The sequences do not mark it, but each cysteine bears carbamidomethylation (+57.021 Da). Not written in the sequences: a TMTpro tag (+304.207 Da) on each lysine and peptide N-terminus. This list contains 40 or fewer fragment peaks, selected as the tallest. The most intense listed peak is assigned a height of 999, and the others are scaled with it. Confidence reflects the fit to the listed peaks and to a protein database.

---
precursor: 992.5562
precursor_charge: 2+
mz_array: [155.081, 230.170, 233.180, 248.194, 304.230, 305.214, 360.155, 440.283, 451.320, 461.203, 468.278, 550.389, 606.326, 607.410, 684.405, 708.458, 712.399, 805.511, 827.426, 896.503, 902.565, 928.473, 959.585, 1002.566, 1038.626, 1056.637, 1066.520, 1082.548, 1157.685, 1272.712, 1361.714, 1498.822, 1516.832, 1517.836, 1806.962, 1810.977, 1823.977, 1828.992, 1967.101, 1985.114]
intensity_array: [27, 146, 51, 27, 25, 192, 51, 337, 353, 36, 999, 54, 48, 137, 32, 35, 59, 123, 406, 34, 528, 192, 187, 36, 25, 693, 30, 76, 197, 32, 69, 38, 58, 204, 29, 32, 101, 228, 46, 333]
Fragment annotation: 155.081 is internal-PG, 305.214 is tag ion, 360.155 is internal-PFD, 440.283 is a1, 451.320 is y1, 461.203 is internal-PFDT, 468.278 is b1, 550.389 is y2, 607.410 is y3, 684.405 is a3, 708.458 is y4, 712.399 is b3, 805.511 is y5, 827.426 is b4, 902.565 is y6, 928.473 is b5, 959.585 is y7, 1038.626 is y8-H2O, 1056.637 is y8, 1082.548 is b7, 1157.685 is y9, 1272.712 is y10, 1498.822 is y12-H2O, 1516.832 is y12
Sequences that fit:
#1 YPFDTPGPPTGVK: firm
Modifications: only the fixed ones
Precursor mass error: +0.8 ppm
Matched intensity: 77%
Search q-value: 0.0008
Source protein: Titin (TTN, A0A9F5I8Y1)
Species: Python bivittatus

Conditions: Taxonomy: Python bivittatus. Recorded for this sample: material: heart ventricle tissue; mixed: pooled feeding timepoints (TMT multiplex). The protein sample was treated with trypsin for digestion. Data were collected on Q Exactive HF-X. Note that fragments of known charge are reported as if singly charged.